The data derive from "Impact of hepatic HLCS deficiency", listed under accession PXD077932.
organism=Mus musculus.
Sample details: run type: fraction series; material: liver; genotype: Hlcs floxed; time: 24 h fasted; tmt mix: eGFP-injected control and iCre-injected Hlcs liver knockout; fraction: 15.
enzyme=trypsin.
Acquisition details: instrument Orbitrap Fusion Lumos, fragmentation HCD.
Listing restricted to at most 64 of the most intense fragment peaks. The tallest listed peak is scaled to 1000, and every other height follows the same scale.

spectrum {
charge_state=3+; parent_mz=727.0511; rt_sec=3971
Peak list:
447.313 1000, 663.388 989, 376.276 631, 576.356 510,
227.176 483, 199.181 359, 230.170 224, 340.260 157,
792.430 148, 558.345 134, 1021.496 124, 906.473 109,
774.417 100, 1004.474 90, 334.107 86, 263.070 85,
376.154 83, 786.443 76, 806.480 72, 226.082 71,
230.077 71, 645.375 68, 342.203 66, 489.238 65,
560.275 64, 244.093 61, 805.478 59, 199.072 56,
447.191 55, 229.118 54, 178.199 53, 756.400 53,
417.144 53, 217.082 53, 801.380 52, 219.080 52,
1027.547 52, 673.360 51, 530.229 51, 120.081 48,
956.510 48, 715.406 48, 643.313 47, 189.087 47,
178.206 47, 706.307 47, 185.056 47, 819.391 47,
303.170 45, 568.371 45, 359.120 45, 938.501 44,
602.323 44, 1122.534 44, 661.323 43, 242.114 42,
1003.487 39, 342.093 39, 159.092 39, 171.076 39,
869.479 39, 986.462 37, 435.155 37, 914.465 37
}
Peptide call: ILLLDM[Oxidation]ATSALDNESEAK[TMT6plex] (99%)
Elemental formula: C90[13C]4H160N21[15N]O34S; Monoisotopic mass: 2178.1293 Da; Intensity explained: 84%; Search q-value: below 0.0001; Protein match: Bile salt export pump (Abcb11, Q9QY30); Location: 579-596; Residues whose order the peaks leave open: L4-D5, T8-L11
Fragment ions:
- 376.28: y1
- 447.31: y2
- 576.36: y3
- 663.39: y4
- 792.43: y5
- 906.47: y6
- 1021.50: y7
- 227.18: b2
- 340.26: b3
- 568.37: b5
- 715.41: b6
- 786.44: b7
- 558.35: y3-H2O
- 645.38: y4-H2O
- 774.42: y5-H2O
- 1003.49: y7-H2O
- 1004.47: y7-NH3
- 869.48: b8-H2O
- 956.51: b9-H2O
- 1027.55: b10-H2O
- 199.18: a2
- 171.08: internal-TS-H2O
- 189.09: internal-TS
- 199.07: internal-ES-H2O
- 217.08: internal-ES
- 219.08: internal-M[Oxidation]A
- 226.08: internal-NE-H2O
- 229.12: internal-LD
- 230.08: internal-DN
- 244.09: internal-NE
- 263.07: internal-DM[Oxidation]
- 334.11: internal-DM[Oxidation]A
- 342.20: internal-LLD
- 359.12: internal-DNE
- 376.15: internal-LDM[Oxidation]
- 435.16: internal-DM[Oxidation]AT
- 447.19: internal-LDM[Oxidation]A
- 489.24: internal-LLDM[Oxidation]
- 230.17: whole tag